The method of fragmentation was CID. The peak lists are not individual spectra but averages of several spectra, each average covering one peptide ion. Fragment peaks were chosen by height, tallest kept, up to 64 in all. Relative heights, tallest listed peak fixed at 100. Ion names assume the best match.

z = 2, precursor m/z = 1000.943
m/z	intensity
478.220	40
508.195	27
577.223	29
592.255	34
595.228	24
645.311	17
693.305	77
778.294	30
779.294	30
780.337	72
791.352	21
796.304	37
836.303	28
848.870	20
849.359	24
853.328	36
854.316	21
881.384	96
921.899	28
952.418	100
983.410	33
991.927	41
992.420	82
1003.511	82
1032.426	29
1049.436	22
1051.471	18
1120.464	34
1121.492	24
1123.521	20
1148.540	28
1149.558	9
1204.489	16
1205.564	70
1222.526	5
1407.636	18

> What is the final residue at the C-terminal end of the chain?
R = arginine.

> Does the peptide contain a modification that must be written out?
Negative.

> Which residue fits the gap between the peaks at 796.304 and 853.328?
A residue mass of 57.021, that of glycine (G), matches the observed gap of 57.024.

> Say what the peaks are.
478.220 y4, 508.195 b5, 577.223 b6-H2O, 592.255 y5, 595.228 b6, 693.305 y6, 778.294 b8-H2O, 779.294 b8-H2O isotope, 780.337 y7, 796.304 b8, 836.303 b9-NH3, 853.328 b9, 881.384 y8, 921.899 y18^2+, 952.418 y9, 991.927 parent-H2O^2+, 992.420 parent-NH3^2+, 1032.426 b11-NH3, 1049.436 b11, 1051.471 y10, 1120.464 b12, 1148.540 y11, 1149.558 y11 isotope, 1204.489 b13-NH3, 1205.564 y12

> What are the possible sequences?
- SAFDSSSNGPVATSTNSESR (prob. 0.99)

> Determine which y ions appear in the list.
y4, y5, y6, y7, y8, y9, y10, y11, y12 and y18.

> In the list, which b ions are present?
b5, b6, b8, b9, b11 and b12.